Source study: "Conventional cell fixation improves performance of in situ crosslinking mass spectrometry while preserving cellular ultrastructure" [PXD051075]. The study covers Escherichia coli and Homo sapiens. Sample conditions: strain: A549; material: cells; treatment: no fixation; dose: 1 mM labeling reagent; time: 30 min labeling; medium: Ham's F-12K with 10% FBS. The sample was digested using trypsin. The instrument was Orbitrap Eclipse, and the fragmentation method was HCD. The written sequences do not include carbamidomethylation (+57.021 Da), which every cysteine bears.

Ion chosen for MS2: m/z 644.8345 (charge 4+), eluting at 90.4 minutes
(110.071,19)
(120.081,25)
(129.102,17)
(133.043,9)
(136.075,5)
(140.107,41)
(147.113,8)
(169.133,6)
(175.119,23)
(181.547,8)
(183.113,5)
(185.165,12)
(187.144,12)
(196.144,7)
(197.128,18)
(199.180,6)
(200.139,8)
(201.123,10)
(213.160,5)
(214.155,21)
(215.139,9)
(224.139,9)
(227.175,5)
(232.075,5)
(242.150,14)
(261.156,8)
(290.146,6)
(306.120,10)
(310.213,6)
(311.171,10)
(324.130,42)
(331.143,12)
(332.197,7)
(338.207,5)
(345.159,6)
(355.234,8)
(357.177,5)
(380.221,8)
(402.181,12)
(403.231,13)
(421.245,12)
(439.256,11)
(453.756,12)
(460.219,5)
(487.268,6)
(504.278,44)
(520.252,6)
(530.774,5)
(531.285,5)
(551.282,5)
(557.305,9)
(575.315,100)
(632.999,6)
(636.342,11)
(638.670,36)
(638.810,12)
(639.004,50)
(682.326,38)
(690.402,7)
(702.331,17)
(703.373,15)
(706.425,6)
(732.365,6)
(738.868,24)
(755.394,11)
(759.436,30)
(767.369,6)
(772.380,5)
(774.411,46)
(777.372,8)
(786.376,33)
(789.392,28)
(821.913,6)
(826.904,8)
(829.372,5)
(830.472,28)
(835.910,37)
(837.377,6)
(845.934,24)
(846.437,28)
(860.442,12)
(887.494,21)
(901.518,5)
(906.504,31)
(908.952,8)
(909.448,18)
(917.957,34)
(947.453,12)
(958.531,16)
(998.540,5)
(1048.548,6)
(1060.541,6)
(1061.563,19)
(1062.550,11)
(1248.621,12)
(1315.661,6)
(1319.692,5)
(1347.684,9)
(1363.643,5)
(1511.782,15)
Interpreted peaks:
- 175.119: y1 +R
- 290.146: y2 +D
- 403.231: y3 +L
- 504.278: y4 +T
- 575.315: y5 +A
- 759.436: y6 +K[+56.0262]
- 380.221: y6²⁺
- 906.504: y7 +F
- 453.756: y7²⁺
- 324.130: b3 +EGH
- 520.252: b5 +PV
- 837.377: b8 +TSE
- 702.331: b13²⁺
- 786.376: b15²⁺ +PA
- 835.910: b16²⁺ +V
- 909.448: b17²⁺ +F
- 557.305: y5-H2O
- 306.120: b3-H2O
- 777.372: b15-H2O²⁺
- 826.904: b16-H2O²⁺
- 110.071: Imm-H
- 120.081: Imm-F
Assignment: EGHPVTSEPSRPEPAVFK[+56.0262]ATLDR
P(correct): 90%
Modifications: propionylation on K18 | Chemical formula: C113H178N32O37 | Mass error: +2.3 ppm | Matched intensity: 34% | Backbone bonds with an ion: 12 of 22 | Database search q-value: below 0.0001 | Protein: Thiosulfate sulfurtransferase (TST, Q16762) | Residues: 137-159 | Taxon: Homo sapiens | Measured neutral mass: 2575.309 Da | Residues whose order the peaks leave open: E1-H3, P4-V5, T6-E8, P9-E13, P14-A15